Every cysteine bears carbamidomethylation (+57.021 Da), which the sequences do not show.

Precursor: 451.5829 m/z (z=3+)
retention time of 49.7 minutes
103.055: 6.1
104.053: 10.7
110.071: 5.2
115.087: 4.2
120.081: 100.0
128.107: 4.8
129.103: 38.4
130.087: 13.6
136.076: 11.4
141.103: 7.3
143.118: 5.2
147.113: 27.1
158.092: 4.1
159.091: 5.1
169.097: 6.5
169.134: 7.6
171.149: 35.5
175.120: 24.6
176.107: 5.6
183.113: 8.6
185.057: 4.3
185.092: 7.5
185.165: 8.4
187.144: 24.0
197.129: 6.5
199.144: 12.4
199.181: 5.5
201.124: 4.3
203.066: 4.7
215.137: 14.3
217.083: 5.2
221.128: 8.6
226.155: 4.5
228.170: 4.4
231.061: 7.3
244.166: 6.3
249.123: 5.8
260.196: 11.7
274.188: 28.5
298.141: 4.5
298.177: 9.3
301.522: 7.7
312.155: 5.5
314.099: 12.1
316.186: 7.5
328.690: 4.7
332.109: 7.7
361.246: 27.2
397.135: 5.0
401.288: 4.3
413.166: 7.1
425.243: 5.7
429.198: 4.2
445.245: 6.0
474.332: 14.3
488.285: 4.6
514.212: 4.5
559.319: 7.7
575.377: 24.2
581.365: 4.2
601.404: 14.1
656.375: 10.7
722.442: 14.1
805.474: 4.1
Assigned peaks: y1 +K = 147.113, y2 +L = 260.196, y3 +T = 361.246, y4 +I = 474.332, y5 +T = 575.377, y6 +F = 722.442, b2 +VV = 199.144, b4 +DD = 429.198, y1-H2O = 129.103, y1-NH3 = 130.087, y7-H2O = 805.474, a2 = 171.149, internal TIT-H2O = 298.177, internal DDT-H2O = 314.099, internal TIT = 316.186, internal DDT = 332.109, imm(F) = 120.081
Peptide: VVDDTTFTITLK
Match confidence: near certain, 99%
Monoisotopic mass: 1351.7235 Da
Precursor mass error: +2.5 ppm
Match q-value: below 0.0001
Observed mass: 1351.727 Da
Order not shown by the fragments: none
Apparently also in the isolation window: PKLELLPAVDVR, 3+, precursor 450.61. Ions: y1 = 175.120, b2 = 226.155, y2 = 274.188, y4 = 488.285, y5 = 559.319, b5 = 581.365, y6 = 656.375

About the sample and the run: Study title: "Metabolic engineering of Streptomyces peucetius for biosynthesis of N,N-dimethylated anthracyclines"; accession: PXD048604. Source species: Streptomyces peucetius subsp. caesius. Proteins were subjected to digestion with trypsin. Setup: Q Exactive HF, HCD.